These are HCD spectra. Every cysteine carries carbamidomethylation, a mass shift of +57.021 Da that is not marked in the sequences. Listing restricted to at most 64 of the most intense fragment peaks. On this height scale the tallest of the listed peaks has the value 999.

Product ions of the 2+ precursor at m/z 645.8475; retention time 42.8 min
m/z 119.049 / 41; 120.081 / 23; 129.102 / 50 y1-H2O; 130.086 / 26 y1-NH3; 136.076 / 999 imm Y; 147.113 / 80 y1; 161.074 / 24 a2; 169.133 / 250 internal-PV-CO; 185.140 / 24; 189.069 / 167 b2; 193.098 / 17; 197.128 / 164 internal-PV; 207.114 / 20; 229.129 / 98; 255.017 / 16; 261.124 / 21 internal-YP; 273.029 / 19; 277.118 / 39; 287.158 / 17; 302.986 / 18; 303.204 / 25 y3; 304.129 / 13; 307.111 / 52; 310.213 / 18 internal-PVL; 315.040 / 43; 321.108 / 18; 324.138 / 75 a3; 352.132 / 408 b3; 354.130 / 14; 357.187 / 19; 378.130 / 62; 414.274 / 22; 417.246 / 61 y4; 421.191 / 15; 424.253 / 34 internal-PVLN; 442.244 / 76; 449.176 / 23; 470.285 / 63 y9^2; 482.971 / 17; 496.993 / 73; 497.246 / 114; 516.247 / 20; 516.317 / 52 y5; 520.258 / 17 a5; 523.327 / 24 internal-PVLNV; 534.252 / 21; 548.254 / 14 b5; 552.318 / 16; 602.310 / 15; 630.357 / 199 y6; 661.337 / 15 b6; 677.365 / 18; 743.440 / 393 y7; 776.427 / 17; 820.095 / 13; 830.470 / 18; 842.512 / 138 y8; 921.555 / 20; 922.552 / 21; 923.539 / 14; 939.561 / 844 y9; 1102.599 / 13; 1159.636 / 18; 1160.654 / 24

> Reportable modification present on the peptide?
None to report.

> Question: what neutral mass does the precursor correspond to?
Applying (m/z − 1.00728) × 2 yields 1289.680 Da.

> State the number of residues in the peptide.
Its length is 12 residues.

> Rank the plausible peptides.
MGYPVLNVNGVK
Conf.: near certain, 99%
Other candidates: none in contention

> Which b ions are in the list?
b2, b3, b5 and b6.

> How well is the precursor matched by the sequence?
Error +0.2 ppm vs. calculated m/z 645.8474.